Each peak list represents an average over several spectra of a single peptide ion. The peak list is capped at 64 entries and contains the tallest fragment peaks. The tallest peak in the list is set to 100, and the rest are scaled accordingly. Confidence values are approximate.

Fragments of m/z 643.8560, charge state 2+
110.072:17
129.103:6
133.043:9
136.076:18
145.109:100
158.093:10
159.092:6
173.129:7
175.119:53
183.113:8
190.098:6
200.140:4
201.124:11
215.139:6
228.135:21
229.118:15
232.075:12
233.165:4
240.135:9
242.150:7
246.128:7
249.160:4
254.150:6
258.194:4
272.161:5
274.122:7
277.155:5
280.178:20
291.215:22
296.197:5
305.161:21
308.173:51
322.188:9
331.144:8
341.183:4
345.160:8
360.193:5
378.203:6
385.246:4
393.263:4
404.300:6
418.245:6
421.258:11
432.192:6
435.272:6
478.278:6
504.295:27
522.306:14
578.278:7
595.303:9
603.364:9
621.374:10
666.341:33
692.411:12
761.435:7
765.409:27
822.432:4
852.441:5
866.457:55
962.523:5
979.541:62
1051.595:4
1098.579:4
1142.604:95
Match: (itraq4)-YLTVAC(cam)IFR
Certainty: firm
PTMs: an iTRAQ 4-plex tag on the N-terminus and carbamidomethylation on C6; Molecular formula: C57[13C]3H95N14[15N]O14S; Order taken from the database: none
Fragment annotation:
145.109 → cleaved tag
979.541 → y8
866.457 → y7
175.119 → y1
308.173 → b1
666.341 → y5
765.409 → y6
504.295 → b3-H2O
305.161 → y2-NH3
280.178 → a1
136.076 → immonium Y
522.306 → b3
692.411 → b5
232.075 → internal AC(cam)
421.258 → b2
201.124 → internal TV
158.093 → y1-NH3
621.374 → b4
595.303 → y4
322.188 → y2
603.364 → b4-H2O
133.043 → immonium C(cam)
331.144 → internal VAC(cam)
183.113 → internal TV-H2O
345.160 → internal AC(cam)I
173.129 → internal TV-CO
246.128 → internal C(cam)I-CO
274.122 → internal C(cam)I
578.278 → y4-NH3
254.150 → internal TVA-H2O
432.192 → internal TVAC(cam)
435.272 → y3
215.139 → internal LT
418.245 → y3-NH3
962.523 → y8-NH3
852.441 → b6
272.161 → internal TVA
393.263 → a2
385.246 → internal LTVA

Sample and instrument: Sample species: Plasmodium falciparum. Note that fragmentation was by HCD.